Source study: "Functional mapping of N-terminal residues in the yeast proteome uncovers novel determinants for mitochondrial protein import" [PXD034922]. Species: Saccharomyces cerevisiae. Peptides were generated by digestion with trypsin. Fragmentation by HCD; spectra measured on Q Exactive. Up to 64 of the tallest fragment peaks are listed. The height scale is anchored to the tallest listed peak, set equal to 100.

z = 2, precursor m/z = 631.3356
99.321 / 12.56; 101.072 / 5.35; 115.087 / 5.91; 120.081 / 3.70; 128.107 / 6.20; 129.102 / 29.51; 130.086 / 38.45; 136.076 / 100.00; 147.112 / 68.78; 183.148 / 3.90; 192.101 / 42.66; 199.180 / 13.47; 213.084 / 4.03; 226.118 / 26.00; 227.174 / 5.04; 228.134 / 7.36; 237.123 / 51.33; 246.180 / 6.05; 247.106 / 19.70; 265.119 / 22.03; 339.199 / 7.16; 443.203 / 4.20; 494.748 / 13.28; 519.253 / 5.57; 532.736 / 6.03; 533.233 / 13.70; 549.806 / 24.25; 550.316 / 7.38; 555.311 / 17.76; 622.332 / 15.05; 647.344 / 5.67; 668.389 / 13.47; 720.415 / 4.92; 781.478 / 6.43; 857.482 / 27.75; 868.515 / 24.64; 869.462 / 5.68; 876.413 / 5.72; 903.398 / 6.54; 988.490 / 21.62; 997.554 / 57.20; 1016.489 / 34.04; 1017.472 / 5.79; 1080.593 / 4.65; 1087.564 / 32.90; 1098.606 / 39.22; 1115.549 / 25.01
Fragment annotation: none made
Peptide candidates: no peptide assigned
Observed mass: 1260.657 Da